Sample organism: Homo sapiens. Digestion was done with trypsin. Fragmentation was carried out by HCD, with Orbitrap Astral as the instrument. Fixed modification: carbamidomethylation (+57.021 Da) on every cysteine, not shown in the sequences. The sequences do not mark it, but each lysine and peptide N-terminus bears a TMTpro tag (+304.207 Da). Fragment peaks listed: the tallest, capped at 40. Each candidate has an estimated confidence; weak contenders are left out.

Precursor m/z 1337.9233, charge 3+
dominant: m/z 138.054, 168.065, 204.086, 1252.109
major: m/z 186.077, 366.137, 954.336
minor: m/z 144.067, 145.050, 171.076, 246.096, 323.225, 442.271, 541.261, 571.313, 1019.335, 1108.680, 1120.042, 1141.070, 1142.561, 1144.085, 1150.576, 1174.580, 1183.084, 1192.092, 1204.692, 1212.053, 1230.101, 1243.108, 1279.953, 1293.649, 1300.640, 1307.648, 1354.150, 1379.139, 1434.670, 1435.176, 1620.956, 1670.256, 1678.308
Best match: none found
Neutral mass: 4010.748 Da